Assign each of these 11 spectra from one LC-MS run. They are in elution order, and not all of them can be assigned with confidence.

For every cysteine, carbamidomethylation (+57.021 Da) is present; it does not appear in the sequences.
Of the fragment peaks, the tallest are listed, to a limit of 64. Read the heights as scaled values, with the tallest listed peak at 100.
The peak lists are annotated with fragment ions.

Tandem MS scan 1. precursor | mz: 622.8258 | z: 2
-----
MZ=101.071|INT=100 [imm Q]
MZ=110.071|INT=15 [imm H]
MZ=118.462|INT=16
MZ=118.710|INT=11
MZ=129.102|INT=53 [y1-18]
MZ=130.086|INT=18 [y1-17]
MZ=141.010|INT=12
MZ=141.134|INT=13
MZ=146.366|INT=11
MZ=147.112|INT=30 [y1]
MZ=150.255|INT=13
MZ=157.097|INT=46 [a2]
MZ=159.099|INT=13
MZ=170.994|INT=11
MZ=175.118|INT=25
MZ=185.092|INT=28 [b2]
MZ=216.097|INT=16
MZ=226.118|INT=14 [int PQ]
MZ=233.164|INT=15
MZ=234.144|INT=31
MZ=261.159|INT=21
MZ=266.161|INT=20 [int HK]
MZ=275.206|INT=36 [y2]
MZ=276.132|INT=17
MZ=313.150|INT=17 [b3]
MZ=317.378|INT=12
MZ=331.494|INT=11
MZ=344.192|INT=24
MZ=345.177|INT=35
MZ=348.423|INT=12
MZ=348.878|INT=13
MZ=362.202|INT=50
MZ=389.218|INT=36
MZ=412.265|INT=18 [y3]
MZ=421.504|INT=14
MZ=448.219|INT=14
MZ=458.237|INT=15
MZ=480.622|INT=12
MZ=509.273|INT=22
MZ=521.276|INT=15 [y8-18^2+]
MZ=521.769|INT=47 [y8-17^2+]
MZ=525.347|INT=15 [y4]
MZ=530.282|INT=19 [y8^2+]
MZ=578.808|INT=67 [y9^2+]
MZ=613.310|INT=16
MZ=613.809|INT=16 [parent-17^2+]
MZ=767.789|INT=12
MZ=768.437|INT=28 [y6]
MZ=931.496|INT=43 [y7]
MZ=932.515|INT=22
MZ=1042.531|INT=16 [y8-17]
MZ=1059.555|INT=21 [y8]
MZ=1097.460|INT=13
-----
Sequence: SPQYDQIHKK via the M+1 peak (99%)

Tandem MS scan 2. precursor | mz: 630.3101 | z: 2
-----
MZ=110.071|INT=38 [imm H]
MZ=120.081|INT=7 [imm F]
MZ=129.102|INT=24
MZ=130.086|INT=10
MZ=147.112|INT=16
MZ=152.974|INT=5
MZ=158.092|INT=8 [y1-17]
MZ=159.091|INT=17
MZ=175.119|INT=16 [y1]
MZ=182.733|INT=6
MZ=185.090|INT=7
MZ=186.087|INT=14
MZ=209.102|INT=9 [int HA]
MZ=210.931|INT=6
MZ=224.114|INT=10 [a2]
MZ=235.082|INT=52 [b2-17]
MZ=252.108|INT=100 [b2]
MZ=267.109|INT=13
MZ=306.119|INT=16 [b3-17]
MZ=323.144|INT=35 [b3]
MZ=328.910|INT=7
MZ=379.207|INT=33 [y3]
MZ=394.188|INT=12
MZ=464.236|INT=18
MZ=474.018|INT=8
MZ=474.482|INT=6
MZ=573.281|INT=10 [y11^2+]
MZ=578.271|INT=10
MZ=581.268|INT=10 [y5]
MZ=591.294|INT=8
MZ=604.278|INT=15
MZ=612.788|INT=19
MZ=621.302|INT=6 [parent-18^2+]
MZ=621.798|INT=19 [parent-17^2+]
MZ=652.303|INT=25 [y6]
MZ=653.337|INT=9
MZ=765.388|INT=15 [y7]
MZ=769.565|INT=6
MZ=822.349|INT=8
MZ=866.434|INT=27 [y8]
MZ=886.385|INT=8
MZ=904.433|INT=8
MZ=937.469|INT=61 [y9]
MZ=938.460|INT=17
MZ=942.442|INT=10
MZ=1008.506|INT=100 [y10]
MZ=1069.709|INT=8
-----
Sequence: NHAATIASN(deam)GFR (98%)

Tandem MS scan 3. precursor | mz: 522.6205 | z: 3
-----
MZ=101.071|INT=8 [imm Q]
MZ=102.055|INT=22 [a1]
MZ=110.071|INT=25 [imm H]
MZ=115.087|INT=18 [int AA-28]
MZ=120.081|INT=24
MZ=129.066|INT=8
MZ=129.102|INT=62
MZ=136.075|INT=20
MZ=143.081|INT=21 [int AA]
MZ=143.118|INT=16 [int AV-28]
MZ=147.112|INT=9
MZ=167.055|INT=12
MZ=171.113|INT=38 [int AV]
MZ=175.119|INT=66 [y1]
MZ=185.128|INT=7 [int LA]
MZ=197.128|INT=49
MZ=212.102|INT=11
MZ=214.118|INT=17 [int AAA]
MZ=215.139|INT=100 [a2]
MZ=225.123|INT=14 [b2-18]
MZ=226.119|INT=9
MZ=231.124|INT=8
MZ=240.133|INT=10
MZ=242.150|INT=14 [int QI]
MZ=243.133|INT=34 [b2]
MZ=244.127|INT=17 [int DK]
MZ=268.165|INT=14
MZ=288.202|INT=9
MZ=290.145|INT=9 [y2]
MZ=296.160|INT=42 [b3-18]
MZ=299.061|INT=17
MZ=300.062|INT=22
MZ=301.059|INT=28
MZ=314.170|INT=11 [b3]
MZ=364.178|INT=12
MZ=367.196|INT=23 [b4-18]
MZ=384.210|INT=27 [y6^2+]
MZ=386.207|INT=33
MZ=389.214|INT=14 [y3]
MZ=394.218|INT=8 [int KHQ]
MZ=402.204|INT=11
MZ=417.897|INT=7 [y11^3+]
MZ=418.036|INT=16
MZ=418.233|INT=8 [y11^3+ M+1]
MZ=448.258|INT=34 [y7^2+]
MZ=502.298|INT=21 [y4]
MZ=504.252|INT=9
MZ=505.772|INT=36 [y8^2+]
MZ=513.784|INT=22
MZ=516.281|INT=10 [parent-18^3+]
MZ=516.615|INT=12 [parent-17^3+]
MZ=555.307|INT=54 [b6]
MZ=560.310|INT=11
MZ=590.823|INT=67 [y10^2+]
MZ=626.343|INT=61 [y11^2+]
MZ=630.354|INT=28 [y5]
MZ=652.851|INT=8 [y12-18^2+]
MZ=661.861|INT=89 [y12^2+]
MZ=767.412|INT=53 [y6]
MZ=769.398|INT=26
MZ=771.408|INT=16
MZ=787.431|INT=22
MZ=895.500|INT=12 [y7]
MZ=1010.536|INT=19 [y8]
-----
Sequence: ELAAAVDKHQIVDR via the M+1 peak (99%)

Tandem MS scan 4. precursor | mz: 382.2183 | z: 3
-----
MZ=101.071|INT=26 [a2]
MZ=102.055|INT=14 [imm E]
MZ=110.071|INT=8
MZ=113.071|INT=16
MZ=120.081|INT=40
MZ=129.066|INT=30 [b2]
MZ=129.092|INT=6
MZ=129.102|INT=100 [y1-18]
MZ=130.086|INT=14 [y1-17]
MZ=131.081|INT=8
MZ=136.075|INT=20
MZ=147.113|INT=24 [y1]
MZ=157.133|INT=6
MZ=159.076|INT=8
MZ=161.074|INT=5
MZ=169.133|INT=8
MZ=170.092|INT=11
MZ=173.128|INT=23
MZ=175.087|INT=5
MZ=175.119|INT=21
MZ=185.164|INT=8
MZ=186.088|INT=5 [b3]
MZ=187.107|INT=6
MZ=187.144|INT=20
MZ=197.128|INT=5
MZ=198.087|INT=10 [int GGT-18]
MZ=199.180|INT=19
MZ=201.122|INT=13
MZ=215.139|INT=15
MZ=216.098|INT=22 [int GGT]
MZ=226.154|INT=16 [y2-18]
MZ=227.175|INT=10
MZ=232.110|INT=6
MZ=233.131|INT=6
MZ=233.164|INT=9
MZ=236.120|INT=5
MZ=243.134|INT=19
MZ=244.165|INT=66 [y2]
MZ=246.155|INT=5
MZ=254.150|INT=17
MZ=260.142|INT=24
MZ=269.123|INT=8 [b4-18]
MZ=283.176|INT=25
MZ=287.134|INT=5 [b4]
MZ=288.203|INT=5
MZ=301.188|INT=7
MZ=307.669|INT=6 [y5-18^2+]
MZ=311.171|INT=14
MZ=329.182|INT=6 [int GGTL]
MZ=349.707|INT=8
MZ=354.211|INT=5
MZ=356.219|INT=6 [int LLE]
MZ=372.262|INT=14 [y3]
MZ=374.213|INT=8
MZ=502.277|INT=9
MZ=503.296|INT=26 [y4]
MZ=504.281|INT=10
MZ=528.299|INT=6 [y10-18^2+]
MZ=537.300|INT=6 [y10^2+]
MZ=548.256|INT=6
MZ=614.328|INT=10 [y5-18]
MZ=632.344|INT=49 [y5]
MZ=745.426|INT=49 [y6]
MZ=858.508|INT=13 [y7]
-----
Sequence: AGGTLLEMKPK (99%)

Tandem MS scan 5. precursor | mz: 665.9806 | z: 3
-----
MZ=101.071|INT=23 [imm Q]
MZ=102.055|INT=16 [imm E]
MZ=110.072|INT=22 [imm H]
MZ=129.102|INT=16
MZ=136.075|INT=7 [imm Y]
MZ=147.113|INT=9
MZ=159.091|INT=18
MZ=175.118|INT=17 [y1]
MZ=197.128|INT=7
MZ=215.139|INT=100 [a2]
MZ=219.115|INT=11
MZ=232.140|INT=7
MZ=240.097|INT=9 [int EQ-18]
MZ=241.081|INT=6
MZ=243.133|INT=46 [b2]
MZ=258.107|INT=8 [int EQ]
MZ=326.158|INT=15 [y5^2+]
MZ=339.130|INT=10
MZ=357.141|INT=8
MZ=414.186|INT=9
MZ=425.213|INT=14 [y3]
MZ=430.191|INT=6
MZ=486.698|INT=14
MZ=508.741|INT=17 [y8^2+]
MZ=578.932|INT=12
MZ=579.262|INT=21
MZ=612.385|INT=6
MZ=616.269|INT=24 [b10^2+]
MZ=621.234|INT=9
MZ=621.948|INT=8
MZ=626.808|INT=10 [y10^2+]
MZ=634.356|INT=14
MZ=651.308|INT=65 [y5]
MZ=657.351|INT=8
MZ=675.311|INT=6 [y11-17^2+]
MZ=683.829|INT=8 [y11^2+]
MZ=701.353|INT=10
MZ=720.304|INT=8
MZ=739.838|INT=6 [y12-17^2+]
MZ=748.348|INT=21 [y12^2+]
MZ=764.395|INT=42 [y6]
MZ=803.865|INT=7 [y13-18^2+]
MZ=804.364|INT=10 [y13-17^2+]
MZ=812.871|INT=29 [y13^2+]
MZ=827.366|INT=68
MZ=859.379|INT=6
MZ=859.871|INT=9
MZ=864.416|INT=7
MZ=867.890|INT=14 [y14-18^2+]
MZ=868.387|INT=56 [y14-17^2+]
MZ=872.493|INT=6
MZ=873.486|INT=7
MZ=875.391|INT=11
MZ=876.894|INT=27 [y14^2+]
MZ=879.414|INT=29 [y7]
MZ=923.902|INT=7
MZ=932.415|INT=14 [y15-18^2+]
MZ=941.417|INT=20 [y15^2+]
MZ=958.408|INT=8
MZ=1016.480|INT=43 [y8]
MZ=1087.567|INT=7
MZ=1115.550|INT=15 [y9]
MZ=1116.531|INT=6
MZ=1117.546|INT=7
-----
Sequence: LEQEENHVHDLPESYR via the M+1 peak (99%)

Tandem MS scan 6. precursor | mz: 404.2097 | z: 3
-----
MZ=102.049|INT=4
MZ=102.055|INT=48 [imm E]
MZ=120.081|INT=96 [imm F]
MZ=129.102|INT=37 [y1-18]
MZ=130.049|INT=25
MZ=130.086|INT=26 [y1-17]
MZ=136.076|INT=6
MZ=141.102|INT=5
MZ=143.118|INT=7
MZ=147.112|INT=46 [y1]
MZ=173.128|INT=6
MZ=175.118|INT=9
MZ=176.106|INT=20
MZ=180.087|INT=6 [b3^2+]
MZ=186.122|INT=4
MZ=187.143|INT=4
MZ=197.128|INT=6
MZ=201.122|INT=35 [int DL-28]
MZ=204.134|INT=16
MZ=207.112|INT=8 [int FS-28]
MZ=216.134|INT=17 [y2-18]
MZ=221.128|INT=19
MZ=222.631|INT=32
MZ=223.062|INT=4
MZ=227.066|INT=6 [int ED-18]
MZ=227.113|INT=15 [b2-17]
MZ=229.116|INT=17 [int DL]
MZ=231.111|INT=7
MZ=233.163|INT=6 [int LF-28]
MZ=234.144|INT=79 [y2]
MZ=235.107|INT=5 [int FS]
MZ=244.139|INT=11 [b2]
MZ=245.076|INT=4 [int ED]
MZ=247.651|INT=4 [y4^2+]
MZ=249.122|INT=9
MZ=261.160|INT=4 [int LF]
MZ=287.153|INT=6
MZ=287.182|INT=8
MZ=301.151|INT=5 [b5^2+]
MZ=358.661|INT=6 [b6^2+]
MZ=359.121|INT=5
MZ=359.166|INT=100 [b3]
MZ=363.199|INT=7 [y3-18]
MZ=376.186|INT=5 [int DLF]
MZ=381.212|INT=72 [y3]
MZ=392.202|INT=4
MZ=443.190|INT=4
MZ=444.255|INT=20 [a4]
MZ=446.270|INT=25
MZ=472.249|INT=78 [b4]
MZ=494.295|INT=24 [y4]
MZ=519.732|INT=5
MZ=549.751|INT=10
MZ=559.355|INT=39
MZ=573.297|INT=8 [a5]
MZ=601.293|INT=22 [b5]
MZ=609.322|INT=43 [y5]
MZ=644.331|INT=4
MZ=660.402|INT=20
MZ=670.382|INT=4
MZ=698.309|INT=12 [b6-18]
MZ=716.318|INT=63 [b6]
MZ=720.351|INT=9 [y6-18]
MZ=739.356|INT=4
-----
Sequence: SRDLEDLFSK via the M+1 peak (99%)

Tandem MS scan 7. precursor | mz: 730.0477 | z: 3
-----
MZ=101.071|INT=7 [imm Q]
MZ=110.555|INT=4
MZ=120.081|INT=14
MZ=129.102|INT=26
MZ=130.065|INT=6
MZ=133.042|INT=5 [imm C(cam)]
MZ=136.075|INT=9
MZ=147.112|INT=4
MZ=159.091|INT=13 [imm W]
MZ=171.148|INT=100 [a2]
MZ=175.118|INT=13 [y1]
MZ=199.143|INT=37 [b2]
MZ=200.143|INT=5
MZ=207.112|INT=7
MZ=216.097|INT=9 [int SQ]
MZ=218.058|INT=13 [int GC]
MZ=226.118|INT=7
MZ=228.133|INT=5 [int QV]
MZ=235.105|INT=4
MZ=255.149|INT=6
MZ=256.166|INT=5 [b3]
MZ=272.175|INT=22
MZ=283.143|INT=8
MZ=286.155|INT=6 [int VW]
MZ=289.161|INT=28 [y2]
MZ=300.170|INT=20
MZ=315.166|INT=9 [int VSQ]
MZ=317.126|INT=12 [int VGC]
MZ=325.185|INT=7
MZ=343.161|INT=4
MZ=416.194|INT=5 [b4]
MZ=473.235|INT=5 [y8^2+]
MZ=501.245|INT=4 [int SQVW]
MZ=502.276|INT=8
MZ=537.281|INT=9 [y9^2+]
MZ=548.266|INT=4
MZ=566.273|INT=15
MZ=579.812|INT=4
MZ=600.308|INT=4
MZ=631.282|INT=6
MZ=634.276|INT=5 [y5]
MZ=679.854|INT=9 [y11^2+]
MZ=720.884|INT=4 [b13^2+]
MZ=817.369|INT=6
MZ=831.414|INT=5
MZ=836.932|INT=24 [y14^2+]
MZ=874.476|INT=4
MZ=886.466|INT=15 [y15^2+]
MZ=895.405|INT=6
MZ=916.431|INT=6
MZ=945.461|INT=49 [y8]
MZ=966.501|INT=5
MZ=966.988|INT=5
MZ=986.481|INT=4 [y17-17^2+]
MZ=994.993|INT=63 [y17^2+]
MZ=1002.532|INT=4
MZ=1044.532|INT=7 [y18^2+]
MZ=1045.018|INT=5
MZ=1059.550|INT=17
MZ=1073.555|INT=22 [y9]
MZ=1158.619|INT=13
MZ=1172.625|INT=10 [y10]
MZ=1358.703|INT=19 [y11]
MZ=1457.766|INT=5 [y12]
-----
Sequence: VVGCVSQVWVKPTLTEDNR via the M+1 peak (99%)

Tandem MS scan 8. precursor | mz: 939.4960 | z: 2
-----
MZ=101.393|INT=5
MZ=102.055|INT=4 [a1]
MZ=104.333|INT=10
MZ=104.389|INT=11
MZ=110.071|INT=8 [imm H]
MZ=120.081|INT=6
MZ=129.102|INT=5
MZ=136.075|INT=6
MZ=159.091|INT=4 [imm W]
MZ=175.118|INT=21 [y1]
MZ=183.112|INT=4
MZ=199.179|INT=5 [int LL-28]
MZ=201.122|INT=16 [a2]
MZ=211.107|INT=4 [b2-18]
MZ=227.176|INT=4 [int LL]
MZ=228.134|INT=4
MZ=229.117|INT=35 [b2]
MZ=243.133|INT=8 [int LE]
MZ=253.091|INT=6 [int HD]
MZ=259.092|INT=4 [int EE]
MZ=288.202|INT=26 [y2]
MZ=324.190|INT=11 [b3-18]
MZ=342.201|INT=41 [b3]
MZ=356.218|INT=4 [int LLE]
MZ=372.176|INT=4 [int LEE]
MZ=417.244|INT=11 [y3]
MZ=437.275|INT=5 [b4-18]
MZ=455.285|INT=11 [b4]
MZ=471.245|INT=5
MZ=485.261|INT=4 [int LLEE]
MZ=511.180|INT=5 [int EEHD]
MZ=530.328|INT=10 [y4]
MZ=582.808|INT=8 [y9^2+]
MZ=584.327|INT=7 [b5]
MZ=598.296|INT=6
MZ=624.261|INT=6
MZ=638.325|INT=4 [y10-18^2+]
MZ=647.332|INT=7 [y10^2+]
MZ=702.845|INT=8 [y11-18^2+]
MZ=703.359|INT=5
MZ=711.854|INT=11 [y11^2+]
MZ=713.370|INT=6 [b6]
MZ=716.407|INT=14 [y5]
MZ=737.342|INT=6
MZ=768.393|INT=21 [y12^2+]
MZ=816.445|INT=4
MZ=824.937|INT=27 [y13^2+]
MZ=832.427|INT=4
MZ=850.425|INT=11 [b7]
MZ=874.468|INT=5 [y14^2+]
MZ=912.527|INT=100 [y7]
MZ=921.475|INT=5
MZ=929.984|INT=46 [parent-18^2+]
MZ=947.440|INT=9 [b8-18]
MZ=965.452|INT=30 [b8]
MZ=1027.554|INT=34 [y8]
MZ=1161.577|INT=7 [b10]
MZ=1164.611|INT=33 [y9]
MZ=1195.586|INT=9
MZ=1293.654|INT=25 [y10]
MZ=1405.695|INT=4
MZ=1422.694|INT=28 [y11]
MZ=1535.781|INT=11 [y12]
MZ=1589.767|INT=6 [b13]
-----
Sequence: EVLLEEHDPVWLELR via the M+1 peak (99%)

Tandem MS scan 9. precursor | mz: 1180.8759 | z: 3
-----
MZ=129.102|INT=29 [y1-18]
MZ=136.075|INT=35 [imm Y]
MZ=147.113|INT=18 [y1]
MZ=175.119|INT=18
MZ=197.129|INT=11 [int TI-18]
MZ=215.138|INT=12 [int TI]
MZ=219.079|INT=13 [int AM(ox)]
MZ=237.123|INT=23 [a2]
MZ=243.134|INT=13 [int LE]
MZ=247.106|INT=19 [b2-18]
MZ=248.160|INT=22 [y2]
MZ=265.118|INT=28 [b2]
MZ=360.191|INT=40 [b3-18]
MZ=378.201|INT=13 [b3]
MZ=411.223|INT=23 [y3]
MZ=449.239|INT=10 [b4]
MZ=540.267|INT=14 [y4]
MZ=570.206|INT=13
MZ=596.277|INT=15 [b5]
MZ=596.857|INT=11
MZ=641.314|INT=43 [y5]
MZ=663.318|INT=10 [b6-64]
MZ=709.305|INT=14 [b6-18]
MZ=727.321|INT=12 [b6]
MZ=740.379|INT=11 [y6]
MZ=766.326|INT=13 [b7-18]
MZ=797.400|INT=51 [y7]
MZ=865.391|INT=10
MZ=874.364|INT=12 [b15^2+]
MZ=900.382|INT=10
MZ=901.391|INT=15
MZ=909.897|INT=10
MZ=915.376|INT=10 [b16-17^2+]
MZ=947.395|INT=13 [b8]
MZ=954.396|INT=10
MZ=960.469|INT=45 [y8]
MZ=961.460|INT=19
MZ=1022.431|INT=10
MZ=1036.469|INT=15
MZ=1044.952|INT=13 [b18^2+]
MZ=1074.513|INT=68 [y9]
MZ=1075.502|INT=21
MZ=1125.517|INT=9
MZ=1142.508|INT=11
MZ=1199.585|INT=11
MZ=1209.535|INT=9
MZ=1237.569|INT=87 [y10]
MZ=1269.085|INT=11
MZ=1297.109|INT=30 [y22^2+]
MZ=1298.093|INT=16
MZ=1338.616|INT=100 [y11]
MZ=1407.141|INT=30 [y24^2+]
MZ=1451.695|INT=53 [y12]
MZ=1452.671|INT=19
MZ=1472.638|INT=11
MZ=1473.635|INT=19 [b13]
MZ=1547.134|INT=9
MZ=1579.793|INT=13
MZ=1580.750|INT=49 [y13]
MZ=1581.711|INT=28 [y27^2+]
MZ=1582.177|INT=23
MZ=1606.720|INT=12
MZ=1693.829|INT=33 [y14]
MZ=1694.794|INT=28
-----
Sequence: YTIAM(ox)MGYGPEDKNCVLELTYNYGVTEYTK via the M+1 peak (85%); YTIAMM(ox)GYGPEDKNCVLELTYNYGVTEYTK via the M+1 peak (15%)

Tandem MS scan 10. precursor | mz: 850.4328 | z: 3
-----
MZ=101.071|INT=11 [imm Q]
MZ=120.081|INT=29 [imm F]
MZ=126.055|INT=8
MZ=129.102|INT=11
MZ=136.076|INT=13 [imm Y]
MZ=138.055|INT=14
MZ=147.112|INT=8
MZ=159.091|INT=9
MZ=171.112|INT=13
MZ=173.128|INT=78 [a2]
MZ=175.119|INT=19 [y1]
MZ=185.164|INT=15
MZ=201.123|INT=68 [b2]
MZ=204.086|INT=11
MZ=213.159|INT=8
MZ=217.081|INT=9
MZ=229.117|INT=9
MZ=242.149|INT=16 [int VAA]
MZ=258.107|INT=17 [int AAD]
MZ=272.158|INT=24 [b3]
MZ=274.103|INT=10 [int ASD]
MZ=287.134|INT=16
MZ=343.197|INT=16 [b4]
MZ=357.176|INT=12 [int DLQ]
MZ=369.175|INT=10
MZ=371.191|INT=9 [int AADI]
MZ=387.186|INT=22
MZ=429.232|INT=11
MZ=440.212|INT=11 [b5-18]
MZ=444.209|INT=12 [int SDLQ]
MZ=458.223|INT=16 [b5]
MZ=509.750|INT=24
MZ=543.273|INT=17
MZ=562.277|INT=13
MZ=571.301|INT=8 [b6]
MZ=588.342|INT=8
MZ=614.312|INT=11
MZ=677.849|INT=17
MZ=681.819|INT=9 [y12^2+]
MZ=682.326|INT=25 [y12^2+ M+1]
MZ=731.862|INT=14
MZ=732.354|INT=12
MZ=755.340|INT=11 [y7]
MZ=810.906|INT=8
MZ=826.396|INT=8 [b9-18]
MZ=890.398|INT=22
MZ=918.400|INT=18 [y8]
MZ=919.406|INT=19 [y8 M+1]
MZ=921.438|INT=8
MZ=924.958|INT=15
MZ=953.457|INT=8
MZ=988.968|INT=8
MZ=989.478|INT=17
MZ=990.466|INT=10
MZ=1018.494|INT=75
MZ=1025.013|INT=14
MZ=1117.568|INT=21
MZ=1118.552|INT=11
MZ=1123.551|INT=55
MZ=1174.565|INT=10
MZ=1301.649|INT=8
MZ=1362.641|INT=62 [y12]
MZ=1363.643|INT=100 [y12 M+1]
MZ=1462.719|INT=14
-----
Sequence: TVAADIASDLQVPTFVYGAAHEDR via the M+3 peak (55%); TVAADIASDLQ(deam)VPTFVYGAAHEDR via the M+2 peak (30%)
Probable co-eluting peptide: LGSEITVVEFGDAIVPSMDGEVRK, 3+, precursor 850.10. Ions: y1 147.11, b2 171.11, b4 387.19, y5 588.34, y8 921.44, y9 1018.49, y10 1117.57

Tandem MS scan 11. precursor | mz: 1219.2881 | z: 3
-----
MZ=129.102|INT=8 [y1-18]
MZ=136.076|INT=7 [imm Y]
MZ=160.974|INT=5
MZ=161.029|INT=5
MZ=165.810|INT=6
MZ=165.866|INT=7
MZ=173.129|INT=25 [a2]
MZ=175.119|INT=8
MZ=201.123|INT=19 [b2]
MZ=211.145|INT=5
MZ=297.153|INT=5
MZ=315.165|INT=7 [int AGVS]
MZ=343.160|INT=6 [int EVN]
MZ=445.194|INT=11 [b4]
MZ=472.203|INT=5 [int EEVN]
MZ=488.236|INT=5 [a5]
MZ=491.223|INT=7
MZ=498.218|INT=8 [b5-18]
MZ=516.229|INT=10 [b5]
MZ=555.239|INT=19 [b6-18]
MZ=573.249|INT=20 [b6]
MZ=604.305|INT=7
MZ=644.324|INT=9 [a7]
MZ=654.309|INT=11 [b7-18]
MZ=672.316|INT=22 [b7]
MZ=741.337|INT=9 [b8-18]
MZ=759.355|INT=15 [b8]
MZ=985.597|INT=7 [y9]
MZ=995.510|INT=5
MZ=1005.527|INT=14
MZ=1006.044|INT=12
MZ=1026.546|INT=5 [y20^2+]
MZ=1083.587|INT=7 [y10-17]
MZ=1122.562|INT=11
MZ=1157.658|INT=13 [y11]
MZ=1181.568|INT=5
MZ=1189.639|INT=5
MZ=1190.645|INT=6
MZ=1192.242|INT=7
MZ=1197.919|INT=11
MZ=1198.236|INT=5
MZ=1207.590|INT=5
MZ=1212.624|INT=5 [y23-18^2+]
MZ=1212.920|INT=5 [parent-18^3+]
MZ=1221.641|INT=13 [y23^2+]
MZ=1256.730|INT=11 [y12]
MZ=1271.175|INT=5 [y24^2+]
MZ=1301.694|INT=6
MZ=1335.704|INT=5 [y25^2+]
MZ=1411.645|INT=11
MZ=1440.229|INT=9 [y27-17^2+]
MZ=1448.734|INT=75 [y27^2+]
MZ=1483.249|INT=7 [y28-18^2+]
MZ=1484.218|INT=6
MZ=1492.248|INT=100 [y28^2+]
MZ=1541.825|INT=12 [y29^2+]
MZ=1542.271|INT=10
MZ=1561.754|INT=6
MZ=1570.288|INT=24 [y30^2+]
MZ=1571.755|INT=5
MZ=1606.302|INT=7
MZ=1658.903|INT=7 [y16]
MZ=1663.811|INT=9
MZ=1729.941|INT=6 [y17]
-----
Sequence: SLEDAGVSPEEVNYINAHATSTIVGDLAEVNALKK via the M+1 peak (90%)

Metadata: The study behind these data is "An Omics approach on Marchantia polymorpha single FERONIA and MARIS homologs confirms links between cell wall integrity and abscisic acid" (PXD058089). This one is from Marchantia polymorpha. Digestion: trypsin. MS instrument: Q Exactive Plus | fragmentation: HCD.